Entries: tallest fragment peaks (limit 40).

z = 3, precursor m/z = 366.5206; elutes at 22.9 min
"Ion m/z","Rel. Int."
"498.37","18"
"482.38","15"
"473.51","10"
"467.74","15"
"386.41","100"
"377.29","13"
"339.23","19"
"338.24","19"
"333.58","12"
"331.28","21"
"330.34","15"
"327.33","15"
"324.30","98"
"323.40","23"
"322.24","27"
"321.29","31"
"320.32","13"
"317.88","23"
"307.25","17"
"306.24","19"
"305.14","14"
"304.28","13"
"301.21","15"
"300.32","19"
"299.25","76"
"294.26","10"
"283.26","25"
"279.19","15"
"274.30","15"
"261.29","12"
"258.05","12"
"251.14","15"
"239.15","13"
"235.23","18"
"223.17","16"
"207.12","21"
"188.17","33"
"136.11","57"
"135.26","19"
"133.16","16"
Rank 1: YYHGSHLSK(+6) (0.98)
PTMs: a heavy SILAC label on K9 | Monoisotopic mass: 1096.5397 Da | Error: +0.2 ppm | Matched intensity: 30% | Cleavages seen: 4 of 8 | Protein: Glycerophosphocholine acyltransferase 1 (GPC1, P48236) | Position in protein: 37-45 | Species: Saccharomyces cerevisiae
Annotation:
* 136.11 = Y immonium
* 261.29 = b_4^2
* 299.25 = a_2
* 317.88 = y_6^2
* 386.41 = y_7^2
* 467.74 = y_8^2

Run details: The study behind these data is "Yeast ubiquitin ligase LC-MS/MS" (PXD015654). The biological source of the sample is Saccharomyces cerevisiae. Sample details: material: cells; medium: synthetic complete medium (SILAC light/heavy); time: early logarithmic phase. Digestion of the proteins employed trypsin. Instrument = LTQ Orbitrap Velos; fragmentation = CID. Expect fragment mass errors of up to 0.5 m/z.